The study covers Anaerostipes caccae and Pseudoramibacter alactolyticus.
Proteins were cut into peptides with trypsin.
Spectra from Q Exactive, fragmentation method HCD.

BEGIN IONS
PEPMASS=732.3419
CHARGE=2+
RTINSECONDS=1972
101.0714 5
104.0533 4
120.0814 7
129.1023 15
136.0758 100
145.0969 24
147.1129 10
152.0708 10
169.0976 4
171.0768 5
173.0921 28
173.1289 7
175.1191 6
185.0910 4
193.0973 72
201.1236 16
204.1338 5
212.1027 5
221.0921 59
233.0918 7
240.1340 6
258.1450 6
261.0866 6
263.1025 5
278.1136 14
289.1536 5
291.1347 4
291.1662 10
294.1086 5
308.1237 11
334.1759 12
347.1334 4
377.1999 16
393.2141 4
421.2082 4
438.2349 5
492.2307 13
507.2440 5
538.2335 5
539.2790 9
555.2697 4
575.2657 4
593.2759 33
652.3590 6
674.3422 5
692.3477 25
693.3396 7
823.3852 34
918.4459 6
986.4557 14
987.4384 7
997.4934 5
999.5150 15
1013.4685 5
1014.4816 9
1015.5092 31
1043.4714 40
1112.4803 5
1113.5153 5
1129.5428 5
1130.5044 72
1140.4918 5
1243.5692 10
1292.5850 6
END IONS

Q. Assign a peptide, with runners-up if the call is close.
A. GYLSGYMVTDTEK
Match confidence: confident, 99%

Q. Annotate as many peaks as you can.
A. M immonium at 104.0533, y1-H2O at 129.1023, Y immonium at 136.0758, y1 at 147.1129, internal-LS-CO at 173.1289, a2 at 193.0973, internal-LS at 201.1236, b2 at 221.0921, y2-H2O at 258.1450, internal-SGY at 308.1237, b3 at 334.1759, y3 at 377.1999, a4 at 393.2141, b4 at 421.2082, y4 at 492.2307, y5-H2O at 575.2657, y5 at 593.2759, y6-H2O at 674.3422, y6 at 692.3477, y7 at 823.3852, y8 at 986.4557, y9 at 1043.4714, y10 at 1130.5044

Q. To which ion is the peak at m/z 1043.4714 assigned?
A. The annotation at m/z 1043.4714 is y9, which stands for the last 9 residues (GYMVTDTEK), charge 1+.

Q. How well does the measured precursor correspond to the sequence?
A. The m/z should be 732.3398 in theory, so the error is +2.9 ppm.

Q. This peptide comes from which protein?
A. Chaperonin GroEL (groL, E6MF26, Pseudoramibacter alactolyticus), residues 196 to 208.